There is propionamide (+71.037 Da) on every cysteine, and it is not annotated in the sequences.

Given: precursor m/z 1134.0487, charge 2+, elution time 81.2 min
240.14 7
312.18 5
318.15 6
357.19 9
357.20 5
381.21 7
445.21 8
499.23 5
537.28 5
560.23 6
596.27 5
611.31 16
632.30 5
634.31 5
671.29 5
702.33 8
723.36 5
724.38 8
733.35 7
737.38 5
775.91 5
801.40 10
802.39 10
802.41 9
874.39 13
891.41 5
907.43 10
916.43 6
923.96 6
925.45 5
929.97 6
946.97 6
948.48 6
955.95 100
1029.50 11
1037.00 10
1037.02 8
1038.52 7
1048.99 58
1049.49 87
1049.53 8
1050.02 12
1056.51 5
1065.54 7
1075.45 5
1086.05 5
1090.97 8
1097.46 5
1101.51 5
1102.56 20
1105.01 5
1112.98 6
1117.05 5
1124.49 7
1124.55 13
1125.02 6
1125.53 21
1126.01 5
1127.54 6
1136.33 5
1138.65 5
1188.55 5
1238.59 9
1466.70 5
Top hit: AVWPTM[+15.9949]VDINSPESLTEAYK 98%
Formula: C101H155N23O34S
Calculated mass: 2266.0828 Da
Precursor error: +0.0 ppm
Share of listed intensity explained: 58%
Bonds covered: 11 of 19
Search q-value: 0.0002
Protein match: Peroxisomal acyl-coenzyme A oxidase 1 (ACOX1, Q15067)
Position in protein: 469-488
Order not fixed by the main ion series: A1-V2, T5-M6, S11-S14, T16-E17, A18-K20
Assigned peaks:
240.14 7 n/a
312.18 5 n/a
318.15 6 n/a
357.19 9 b3
357.20 5 n/a
381.21 7 y3
445.21 8 internal-PTM[+15.9949]V
499.23 5 n/a
537.28 5 b5-H2O
560.23 6 n/a
596.27 5 n/a
611.31 16 y5
632.30 5 n/a
634.31 5 n/a
671.29 5 n/a
702.33 8 b6
723.36 5 n/a
724.38 8 y6
733.35 7 n/a
737.38 5 n/a
775.91 5 n/a
801.40 10 b7
802.39 10 n/a
802.41 9 n/a
874.39 13 n/a
891.41 5 n/a
907.43 10 y16++
916.43 6 b8
923.96 6 y17-CH4SO++
925.45 5 n/a
929.97 6 n/a
946.97 6 n/a
948.48 6 n/a
955.95 100 y17++
1029.50 11 b9
1037.00 10 n/a
1037.02 8 n/a
1038.52 7 n/a
1048.99 58 y18++
1049.49 87 y18++ iso1
1049.53 8 n/a
1050.02 12 n/a
1056.51 5 n/a
1065.54 7 n/a
1075.45 5 n/a
1086.05 5 n/a
1090.97 8 n/a
1097.46 5 n/a
1101.51 5 n/a
1102.56 20 n/a
1105.01 5 n/a
1112.98 6 n/a
1117.05 5 n/a
1124.49 7 n/a
1124.55 13 y10
1125.02 6 parent-H2O++
1125.53 21 parent-NH3++
1126.01 5 n/a
1127.54 6 n/a
1136.33 5 n/a
1138.65 5 n/a
1188.55 5 n/a
1238.59 9 y11
1466.70 5 y13

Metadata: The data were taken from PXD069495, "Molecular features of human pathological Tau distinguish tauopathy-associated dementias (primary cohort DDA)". Biological source: Homo sapiens. Sample details: material: cerebral cortex; clinical group: chronic traumatic encephalopathy; extract: sarkosyl-insoluble fraction. The digestion used trypsin. Data acquired on timsTOF Pro.